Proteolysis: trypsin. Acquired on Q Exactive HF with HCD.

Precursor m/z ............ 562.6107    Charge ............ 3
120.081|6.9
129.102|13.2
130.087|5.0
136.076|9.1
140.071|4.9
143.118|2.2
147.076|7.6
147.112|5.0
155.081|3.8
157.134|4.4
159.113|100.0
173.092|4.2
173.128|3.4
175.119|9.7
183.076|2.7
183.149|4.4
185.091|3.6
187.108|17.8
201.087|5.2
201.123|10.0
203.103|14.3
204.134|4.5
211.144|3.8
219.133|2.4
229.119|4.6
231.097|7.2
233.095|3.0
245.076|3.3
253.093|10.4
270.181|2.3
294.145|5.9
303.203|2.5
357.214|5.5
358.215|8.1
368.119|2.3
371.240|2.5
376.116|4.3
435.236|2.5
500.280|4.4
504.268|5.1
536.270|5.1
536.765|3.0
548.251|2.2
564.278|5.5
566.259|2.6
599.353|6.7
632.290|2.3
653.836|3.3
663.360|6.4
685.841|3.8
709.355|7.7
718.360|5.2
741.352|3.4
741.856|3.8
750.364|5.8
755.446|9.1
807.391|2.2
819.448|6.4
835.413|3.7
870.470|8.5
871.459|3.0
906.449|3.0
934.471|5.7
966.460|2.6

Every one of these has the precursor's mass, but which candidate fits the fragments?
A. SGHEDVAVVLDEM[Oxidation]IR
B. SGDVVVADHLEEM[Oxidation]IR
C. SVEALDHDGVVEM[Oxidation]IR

Best fit: C

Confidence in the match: very strong, 99%
Identified fragments: 159.113 -> a2, 173.092 -> internal EA-28, 175.119 -> y1, 183.076 -> internal EA-18, 187.108 -> b2, 201.087 -> internal EA, 201.123 -> internal VE-28, 229.119 -> internal VE, 253.093 -> internal DH, 368.119 -> internal DHD, 371.240 -> y3-64, 435.236 -> y3, 500.280 -> b5, 504.268 -> y9-64(2+), 536.270 -> y9(2+), 564.278 -> y4, 599.353 -> y5-64, 663.360 -> y5, 685.841 -> y12(2+), 718.360 -> y13-64(2+), 741.352 -> y13-18(2+), 741.856 -> y13-17(2+), 750.364 -> y13(2+), 755.446 -> y7-64, 819.448 -> y7, 870.470 -> y8-64, 934.471 -> y8